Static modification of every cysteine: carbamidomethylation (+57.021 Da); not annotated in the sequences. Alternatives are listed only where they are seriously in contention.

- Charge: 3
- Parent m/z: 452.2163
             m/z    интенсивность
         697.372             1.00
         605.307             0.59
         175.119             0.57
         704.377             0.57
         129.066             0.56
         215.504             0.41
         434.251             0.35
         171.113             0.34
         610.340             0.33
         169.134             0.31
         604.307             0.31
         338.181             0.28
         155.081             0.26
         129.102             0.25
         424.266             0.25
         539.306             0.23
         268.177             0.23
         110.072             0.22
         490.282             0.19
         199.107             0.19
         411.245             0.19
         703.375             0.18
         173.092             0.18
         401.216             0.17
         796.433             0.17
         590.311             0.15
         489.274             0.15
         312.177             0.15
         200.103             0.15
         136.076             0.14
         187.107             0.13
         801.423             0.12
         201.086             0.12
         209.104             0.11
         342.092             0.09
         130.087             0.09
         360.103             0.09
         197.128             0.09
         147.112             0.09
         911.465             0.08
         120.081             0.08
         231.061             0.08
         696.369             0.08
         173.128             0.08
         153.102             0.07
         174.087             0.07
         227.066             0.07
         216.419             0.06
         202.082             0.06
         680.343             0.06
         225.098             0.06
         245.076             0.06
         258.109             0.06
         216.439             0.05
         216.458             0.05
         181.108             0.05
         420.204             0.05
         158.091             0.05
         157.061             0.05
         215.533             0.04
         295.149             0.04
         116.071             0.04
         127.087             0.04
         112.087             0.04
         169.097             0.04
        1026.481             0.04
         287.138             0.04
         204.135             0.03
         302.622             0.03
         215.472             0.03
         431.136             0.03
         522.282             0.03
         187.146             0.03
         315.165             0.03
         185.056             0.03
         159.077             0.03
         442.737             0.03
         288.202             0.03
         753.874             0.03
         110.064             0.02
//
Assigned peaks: imm(H) = 110.072, imm(R-NH3) = 112.087, b2 = 129.066, y1-NH3 = 158.091, y1 = 175.119, b3 = 200.103, int. GAE = 258.109, y2-NH3 = 295.149, y2 = 312.177, int. EDD-H2O = 342.092, int. EDD = 360.103, y3 = 411.245, y4-NH3 = 522.282, y4 = 539.306, y5 = 610.340, y6-NH3 = 680.343, y6 = 697.372, y7 = 796.433, y8 = 911.465, y9 = 1026.481
Candidate: AGAEDDVSAQVHR (0.99)
Modified residues: none
Monoisotopic mass: 1353.6273 Da
Mass error: -0.2 ppm
Intensity explained: 35%
Backbone bonds with an ion: 11 of 12
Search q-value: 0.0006
Protein match: Peptidase A1 domain-containing protein (LOC100846762, I1IH33)
Neutral mass: 1353.627 Da
Cleavage: one end was not made by the enzyme
Order not shown by the fragments: A1-G2

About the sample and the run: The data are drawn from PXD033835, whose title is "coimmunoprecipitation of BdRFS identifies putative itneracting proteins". organism=Brachypodium distachyon. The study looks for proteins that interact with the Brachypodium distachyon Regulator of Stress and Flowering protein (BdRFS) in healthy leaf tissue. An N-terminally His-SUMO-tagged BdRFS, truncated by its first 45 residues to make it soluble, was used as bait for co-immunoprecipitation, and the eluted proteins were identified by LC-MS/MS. Experimental condition: material: leaf; health: healthy; extract: co-immunoprecipitation eluate, in-gel trypsin digest. Peptides were produced with trypsin as the protease. The peptides were measured on Q Exactive HF. These are deconvoluted peaks, so an ion of higher charge, the precursor included, can appear at its 1+ m/z.